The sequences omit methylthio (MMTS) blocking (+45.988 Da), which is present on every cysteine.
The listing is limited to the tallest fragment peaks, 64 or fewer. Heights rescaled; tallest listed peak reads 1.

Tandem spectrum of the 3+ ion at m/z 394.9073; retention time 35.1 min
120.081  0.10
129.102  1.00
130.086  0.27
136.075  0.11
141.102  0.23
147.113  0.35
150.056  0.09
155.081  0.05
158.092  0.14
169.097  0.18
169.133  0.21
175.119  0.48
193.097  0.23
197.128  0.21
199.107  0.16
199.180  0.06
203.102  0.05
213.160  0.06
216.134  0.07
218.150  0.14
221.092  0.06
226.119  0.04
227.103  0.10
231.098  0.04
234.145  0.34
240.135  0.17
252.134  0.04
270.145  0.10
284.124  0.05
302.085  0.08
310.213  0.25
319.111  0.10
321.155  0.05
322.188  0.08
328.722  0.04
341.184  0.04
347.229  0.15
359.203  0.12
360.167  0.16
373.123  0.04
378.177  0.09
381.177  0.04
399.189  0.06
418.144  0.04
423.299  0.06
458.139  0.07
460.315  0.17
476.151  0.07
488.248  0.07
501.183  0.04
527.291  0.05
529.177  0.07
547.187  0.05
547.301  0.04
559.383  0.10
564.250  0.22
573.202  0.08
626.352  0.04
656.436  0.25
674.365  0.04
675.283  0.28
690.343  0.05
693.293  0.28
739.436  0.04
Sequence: PATEKPVLLSK (confident)
Modifications: none; Calculated monoisotopic mass: 1181.7020 Da; Error: -1.6 ppm; Protein match: Hypoxia up-regulated protein 1 (Hyou1, Q9JKR6); Protein's organism: Mus musculus; Measured neutral mass: 1181.700 Da; Cleavage: one end was not made by the enzyme
Peak annotations:
ion	m/z
y1	147.113
y2	234.145
y3	347.229
y4	460.315
y5	559.383
y6	656.436
y6²⁺	328.722
b2	169.097
b3	270.145
b4	399.189
y1-H2O	129.102
y1-NH3	130.086
y2-H2O	216.134
b3-H2O	252.134
b4-H2O	381.177
a2	141.102
int(PVL)	310.213
int(PVLL)	423.299

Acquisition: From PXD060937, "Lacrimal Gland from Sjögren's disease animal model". Origin (species): Mus musculus. The study compares the lacrimal gland proteome of a mouse model of Sjögren's disease and aqueous-deficient dry eye with wild-type control mice. Lacrimal glands from 38-week-old male NOD-derived NOR/LtJ mice and age- and sex-matched BALB/c controls were analysed by label-free quantitative proteomics. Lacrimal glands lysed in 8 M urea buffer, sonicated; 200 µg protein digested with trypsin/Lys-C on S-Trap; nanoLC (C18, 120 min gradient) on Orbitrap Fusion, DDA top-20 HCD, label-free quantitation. The sample: material: lacrimal gland; strain: NOR/LtJ (NOD-derived); health: Sjögren's disease model (dry eye); time: 38 weeks of age; extract: urea lysate, S-Trap tryptic digest. The proteins underwent trypsin digestion. Fragment spectra were generated by HCD and measured on Orbitrap Fusion ETD.